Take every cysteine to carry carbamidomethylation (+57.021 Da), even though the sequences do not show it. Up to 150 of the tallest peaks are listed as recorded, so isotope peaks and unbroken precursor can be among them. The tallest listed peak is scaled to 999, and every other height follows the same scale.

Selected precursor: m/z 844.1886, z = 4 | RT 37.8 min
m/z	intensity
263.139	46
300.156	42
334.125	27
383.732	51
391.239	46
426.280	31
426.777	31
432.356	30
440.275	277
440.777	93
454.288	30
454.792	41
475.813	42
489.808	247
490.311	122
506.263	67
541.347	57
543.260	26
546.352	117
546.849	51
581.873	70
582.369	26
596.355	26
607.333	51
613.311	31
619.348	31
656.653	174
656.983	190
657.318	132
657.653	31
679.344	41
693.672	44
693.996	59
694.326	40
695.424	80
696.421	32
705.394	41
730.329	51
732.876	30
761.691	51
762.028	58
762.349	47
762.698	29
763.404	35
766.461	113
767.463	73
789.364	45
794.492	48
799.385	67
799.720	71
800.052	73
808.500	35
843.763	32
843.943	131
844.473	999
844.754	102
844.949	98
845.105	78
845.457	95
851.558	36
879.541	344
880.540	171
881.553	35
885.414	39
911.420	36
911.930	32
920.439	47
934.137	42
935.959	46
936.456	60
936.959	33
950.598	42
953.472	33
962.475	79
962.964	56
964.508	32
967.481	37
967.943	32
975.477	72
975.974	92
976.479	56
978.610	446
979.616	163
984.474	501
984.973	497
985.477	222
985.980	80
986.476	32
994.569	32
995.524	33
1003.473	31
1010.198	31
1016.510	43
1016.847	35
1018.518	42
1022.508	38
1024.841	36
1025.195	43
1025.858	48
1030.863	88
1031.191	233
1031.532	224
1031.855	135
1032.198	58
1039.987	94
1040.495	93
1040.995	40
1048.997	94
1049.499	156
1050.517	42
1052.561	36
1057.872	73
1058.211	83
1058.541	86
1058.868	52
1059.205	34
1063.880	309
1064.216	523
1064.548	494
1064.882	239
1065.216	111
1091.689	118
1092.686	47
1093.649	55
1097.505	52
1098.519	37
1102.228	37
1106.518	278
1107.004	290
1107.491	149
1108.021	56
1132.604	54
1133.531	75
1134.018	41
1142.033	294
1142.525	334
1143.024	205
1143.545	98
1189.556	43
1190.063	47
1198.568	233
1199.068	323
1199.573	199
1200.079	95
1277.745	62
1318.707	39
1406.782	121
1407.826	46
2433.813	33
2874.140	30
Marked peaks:
y3 +LMK 391.239
y4 +D 506.263
y5 +I 619.348
y10 1132.604
y12 +SV 1318.707
y16(2+) 885.414
y17(2+) +T 935.959
y18(2+) +P 984.474
y19(2+) +E 1048.997
y20(2+) +D 1106.518
y21(2+) +A 1142.033
y22(2+) +L 1198.568
y28(3+) 1030.863
y29(3+) +V 1063.880
b5 541.347
b7 +PQ 766.461
b7(2+) 383.732
b8 +L 879.541
b8(2+) 440.275
b9 +V 978.610
b9(2+) 489.808
b10 +L 1091.689
b10(2+) 546.352
b11(2+) +A 581.873
b12 +D 1277.745
b13 +E 1406.782
y11-H2O(2+) 607.333
y18-H2O(2+) 975.477
y19-H2O(2+) 1039.987
y20-H2O(2+) 1097.505
y21-NH3(2+) 1133.531
y22-H2O(2+) 1189.556
int. LAD 300.156
b8(2+) isotope 440.777
b9(2+) isotope 490.311
b10(2+) isotope 546.849
b7 isotope 767.463
b8 isotope 880.540
y17(2+) isotope 936.456
y17(2+) 2nd isotope 936.959
y18-H2O(2+) isotope 975.974
y18-H2O(2+) 2nd isotope 976.479
b9 isotope 979.616
y18(2+) isotope 984.973
y18(2+) 2nd isotope 985.477
y18(2+) 3rd isotope 985.980
y28(3+) isotope 1031.191
y28(3+) 2nd isotope 1031.532
y19-H2O(2+) isotope 1040.495
y19-H2O(2+) 2nd isotope 1040.995
y19(2+) isotope 1049.499
y29(3+) isotope 1064.216
y29(3+) 2nd isotope 1064.548
y29(3+) 3rd isotope 1064.882
b10 isotope 1092.686
y22-H2O(2+) isotope 1190.063
y22(2+) isotope 1199.068
y22(2+) 2nd isotope 1199.573
y22(2+) 3rd isotope 1200.079
Peptide call: ALVTRPQLVLADEPTANLDSVTGQNIIDLMK with a calcium ion in place of two protons (+37.947 Da) (unlocalised)
Est. probability: 0.90
Protein match: ABC transporter, ATP-binding protein (MXAN_2430, Q1D9M3)
Protein's organism: Myxococcus xanthus

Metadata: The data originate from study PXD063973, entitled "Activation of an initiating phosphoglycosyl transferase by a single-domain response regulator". Species: Myxococcus xanthus DK 1622. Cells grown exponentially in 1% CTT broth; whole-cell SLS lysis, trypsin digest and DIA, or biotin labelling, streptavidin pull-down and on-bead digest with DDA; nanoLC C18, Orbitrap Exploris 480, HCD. Recorded for this sample: strain: DK1622 background; material: cells. Enzyme: trypsin. Acquisition details: instrument Orbitrap Exploris 480, fragmentation HCD.